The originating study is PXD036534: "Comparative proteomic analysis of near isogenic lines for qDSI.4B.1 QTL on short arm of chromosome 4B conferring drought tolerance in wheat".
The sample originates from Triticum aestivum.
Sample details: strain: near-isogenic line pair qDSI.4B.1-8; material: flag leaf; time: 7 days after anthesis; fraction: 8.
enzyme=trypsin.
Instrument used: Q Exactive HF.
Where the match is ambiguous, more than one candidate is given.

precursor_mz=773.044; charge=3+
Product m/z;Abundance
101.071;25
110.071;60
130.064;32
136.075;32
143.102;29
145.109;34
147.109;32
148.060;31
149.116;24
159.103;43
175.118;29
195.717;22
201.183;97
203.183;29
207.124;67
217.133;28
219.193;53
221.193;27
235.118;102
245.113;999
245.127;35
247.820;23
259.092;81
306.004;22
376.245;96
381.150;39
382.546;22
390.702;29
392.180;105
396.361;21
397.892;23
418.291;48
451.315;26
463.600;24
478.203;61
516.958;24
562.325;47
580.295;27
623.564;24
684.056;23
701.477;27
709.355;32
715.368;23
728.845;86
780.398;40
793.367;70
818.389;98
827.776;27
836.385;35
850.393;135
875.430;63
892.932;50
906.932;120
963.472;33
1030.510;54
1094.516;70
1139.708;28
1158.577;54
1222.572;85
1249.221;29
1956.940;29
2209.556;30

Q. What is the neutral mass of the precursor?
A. A neutral mass of 2316.110 Da follows from (m/z − 1.00728) × 3.

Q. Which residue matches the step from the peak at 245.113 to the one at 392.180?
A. It works out to 147.067, which fits phenylalanine (F) (residue mass 147.068).

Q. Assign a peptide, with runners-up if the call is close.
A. (itraq8)-AWM(ox)AAQDQPHENLIFPE - 99%

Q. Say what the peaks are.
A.
* 245.113 = y2
* 850.393 = b12²⁺
* 906.932 = b13²⁺
* 392.180 = y3
* 235.118 = int. PH
* 376.245 = b1
* 728.845 = b10²⁺
* 1222.572 = b8
* 1094.516 = b7
* 793.367 = b11²⁺
* 207.124 = int. PH-CO
* 478.203 = int. DQPH
* 110.071 = H immonium
* 1158.577 = b8-CH4SO
* 562.325 = b2
* 780.398 = b4
* 381.150 = int. HEN
* 245.127 = int. FP
* 963.472 = b14²⁺
* 709.355 = b3
* 148.060 = y1
* 217.133 = int. FP-CO
* 101.071 = Q immonium
* 715.368 = y6-NH3

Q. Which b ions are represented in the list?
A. b1, b2, b3, b4, b7, b8, b10, b11, b12, b13 and b14.

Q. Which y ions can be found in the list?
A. y1, y2 and y3.

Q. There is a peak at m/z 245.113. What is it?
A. m/z 245.113: y2, the last 2 residues (PE), charge 1+.